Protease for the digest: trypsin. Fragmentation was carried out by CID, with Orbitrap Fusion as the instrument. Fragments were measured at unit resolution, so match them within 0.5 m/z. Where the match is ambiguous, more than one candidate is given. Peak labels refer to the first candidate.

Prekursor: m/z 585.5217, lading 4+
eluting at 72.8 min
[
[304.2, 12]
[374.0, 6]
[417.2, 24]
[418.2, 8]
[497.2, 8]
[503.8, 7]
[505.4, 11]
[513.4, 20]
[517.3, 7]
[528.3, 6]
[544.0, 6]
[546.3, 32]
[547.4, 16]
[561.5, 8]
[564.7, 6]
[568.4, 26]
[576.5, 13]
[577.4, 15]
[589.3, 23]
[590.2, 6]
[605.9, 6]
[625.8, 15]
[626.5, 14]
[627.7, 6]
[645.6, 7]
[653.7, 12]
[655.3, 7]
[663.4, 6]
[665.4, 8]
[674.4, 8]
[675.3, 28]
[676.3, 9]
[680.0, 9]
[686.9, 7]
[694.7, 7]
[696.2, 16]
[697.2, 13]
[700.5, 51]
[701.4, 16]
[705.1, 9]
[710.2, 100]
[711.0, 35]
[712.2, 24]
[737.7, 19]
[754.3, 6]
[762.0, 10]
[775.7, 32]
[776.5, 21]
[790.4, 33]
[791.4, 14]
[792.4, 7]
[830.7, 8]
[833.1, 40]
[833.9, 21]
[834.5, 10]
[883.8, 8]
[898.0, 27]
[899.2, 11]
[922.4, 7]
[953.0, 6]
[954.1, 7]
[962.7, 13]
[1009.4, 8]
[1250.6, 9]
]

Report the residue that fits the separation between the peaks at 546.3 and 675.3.
A difference of 129.0 is observed; it matches glutamate (E), residue mass 129.0.

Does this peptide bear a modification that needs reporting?
No modifications to list.

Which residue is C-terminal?
It is arginine (R).

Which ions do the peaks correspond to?
  304.2 y2
  417.2 y3
  546.3 y4
  675.3 y5
  790.4 y6
  737.7 y19+++
  754.3 b8
  568.4 b11++
  1250.6 b12
  625.8 b12++
  674.4 b13++
  710.2 b14++
  775.7 b15++
  833.1 b16++
  528.3 y4-H2O
  665.4 b13-H2O++
  953.0 b18-H2O++
  1009.4 b19-H2O++
  418.2 y3 13C
  676.3 y5 13C
  791.4 y6 13C

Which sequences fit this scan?
GALPDKGDLMHDPAMDEELER (99%)

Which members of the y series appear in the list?
y2, y3, y4, y5, y6 and y19.

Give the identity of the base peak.
m/z 710.2: b14++, the first 14 residues (GALPDKGDLMHDPA), charge 2+.

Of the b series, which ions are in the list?
b8, b11, b12, b13, b14, b15 and b16.